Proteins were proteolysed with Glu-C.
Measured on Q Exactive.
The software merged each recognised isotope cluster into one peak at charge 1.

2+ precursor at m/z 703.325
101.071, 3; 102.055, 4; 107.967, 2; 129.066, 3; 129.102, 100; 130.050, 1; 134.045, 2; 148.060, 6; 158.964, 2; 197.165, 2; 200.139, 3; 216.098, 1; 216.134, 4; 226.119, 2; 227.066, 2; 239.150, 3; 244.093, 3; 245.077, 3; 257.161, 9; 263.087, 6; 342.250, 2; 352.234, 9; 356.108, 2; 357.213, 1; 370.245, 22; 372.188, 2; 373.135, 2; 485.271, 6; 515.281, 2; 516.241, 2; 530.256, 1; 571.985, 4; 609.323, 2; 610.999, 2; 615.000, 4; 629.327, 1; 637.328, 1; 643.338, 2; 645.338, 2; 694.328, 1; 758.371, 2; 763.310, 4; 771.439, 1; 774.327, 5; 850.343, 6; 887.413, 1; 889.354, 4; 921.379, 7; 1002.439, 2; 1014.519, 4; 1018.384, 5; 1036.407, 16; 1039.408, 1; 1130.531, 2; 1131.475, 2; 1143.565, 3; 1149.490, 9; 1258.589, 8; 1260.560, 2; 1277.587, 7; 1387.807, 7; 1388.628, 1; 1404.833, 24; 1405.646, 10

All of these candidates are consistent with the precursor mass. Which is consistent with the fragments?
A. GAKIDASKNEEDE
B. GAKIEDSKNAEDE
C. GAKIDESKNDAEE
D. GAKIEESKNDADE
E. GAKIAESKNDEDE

A: GAKIDASKNEEDE.

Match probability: 99%
Assigned peaks: 101.07 is a2; 102.06 is E immonium; 129.07 is b2; 130.05 is y1-18; 148.06 is y1; 200.14 is int(AK); 216.10 is int(NE-28); 216.13 is int(SK); 239.15 is b3-18; 244.09 is int(NE); 245.08 is y2-18; 257.16 is b3; 263.09 is y2; 342.25 is a4; 352.23 is b4-18; 357.21 is int(KID); 370.25 is b4; 372.19 is int(KNE); 373.14 is int(NEE); 485.27 is b5; 643.34 is b7; 763.31 is y6; 771.44 is b8; 850.34 is y7; 921.38 is y8; 1014.52 is b10; 1036.41 is y9; 1131.48 is y10-18; 1143.57 is b11; 1149.49 is y10; 1258.59 is b12; 1260.56 is y11-17; 1277.59 is y11; 1405.65 is precursor